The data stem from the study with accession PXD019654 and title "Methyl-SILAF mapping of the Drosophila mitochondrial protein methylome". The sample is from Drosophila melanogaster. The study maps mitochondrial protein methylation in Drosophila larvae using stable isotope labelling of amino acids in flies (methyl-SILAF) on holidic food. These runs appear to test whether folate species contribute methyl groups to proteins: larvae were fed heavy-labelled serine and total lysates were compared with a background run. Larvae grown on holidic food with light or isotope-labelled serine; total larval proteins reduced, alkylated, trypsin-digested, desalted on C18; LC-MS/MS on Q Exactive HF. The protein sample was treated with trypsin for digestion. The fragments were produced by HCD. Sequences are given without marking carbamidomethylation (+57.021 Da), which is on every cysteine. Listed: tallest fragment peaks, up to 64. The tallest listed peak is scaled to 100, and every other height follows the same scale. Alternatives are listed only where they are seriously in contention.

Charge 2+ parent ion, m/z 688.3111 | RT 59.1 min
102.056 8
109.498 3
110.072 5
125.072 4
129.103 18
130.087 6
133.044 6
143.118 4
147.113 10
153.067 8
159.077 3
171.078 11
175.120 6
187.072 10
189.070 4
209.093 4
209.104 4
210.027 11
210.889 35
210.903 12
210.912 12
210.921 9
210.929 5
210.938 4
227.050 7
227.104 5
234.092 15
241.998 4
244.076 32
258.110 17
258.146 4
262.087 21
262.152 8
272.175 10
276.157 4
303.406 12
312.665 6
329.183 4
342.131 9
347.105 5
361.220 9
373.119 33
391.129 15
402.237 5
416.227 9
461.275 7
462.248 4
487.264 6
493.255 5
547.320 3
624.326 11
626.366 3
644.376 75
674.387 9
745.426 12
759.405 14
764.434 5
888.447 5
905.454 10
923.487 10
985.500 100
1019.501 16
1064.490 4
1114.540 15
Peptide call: CTEPEDPSVVSR [high, 90%]
Modifications: only the fixed ones | Monoisotopic mass: 1374.6085 Da | Error: -0.7 ppm | Bond coverage: 9 of 11 | Measured neutral mass: 1374.608 Da | Stretches of unproven order: C1-T2, S8-V9
Labelled peaks:
175.120 → y1
262.152 → y2
361.220 → y3
547.320 → y5
644.376 → y6
759.405 → y7
888.447 → y8
985.500 → y9
493.255 → y9²⁺
1114.540 → y10
262.087 → b2
391.129 → b3
626.366 → y6-H2O
244.076 → b2-H2O
373.119 → b3-H2O
133.044 → a1
234.092 → a2
209.093 → int. EP-H2O
227.104 → int. EP
342.131 → int. PED
102.056 → immonium E